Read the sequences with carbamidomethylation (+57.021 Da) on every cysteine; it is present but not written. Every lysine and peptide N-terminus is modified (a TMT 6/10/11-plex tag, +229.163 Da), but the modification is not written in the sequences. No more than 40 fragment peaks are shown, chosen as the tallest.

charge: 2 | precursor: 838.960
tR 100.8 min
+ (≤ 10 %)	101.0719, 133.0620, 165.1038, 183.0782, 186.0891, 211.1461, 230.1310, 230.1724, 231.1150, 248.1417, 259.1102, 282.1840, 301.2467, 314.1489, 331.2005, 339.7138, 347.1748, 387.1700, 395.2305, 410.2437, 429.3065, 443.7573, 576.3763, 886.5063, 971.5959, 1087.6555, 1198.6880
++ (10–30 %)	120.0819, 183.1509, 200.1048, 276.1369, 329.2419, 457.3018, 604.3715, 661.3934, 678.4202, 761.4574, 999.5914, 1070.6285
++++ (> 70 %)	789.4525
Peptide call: VQFGQPIAQFQAN
Probability: 99%
Also possible: none
Formula: C74[13C]4H118N19[15N]O21
Monoisotopic mass: 1675.8885 Da
Intensity explained: 86%
Bonds covered: 10 of 12
Observed mass: 1675.905 Da
Peptide ends: one end was not made by the enzyme
Residues whose order the peaks leave open: F10-A12
Peak labels:
- y(1), 133.06
- b(1), 329.24
- b(2), 457.30
- b(3), 604.37
- b(4), 661.39
- b(5), 789.45
- b(6), 886.51
- b(7), 999.59
- b(8), 1070.63
- b(9), 1198.69
- y(2)-H2O, 186.09
- y(3)-H2O, 314.15
- a(1), 301.25
- a(2), 429.31
- a(3), 576.38
- a(5), 761.46
- a(7), 971.60
- internal PI-CO, 183.15
- internal AQ, 200.10
- internal PI, 211.15
- internal QF-CO, 248.14
- internal QF, 276.14
- internal PIA, 282.18
- internal AQF, 347.17
- internal QPIA, 410.24
- imm. Q, 101.07
- imm. F, 120.08
- tag ion, 230.17

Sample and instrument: This one is from Desulfitobacterium hafniense DCB-2. Digestion was done with trypsin. Instrument: Orbitrap Fusion Lumos; fragmentation: HCD.